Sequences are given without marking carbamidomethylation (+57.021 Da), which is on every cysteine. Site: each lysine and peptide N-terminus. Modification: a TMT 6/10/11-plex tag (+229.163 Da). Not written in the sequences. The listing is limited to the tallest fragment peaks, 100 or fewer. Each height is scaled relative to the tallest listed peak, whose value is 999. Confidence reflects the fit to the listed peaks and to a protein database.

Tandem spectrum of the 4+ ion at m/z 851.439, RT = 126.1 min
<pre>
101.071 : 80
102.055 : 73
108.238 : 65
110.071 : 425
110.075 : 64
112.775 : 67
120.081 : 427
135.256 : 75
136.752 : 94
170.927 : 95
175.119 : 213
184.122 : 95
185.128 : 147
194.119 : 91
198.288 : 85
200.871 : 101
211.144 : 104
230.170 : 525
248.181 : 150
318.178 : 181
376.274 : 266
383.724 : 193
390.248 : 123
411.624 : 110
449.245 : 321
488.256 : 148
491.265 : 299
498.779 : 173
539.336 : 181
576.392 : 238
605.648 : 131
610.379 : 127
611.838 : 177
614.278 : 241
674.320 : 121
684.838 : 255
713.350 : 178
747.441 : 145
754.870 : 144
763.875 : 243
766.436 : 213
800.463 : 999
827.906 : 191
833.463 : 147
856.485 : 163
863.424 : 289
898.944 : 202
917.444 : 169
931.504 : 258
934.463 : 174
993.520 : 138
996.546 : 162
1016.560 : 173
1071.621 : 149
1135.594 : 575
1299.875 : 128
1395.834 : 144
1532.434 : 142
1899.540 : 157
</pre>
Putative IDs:
1. HQGTIMVNEEGTQAAAVTTVGFMPLSTQVR: 99%
Molecular formula: C143[13C]4H241N40[15N]O47S2
Calculated mass: 3401.7275 Da
Share of listed intensity explained: 57%
Taxon: Felis catus
Order not shown by the fragments: H1-I5, N8-E10, V17-V20, G21-F22, P24-V29
Matched peaks: immonium Q 101.07, immonium E 102.06, immonium H 110.07, immonium F 120.08, y1 175.12, PL internal 211.14, cleaved tag 230.17, b4-18^2 318.18, b5^2 383.72, b6^2 449.25, b7^2 498.78, b10^2 684.84, b11^2 713.35, b12-18^2 754.87, b12^2 763.88, b5 766.44, y7 800.46, b13^2 827.91, b14^2 863.42, b15^2 898.94, y8 931.50, b16^2 934.46, b7 996.55, y10 1135.59

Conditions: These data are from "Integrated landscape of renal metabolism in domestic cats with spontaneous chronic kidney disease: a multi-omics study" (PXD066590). organism=Felis catus. Sample conditions: material: kidney medulla. Digestion enzyme: trypsin. The mass spectrometer used for acquisition was Orbitrap Fusion Lumos.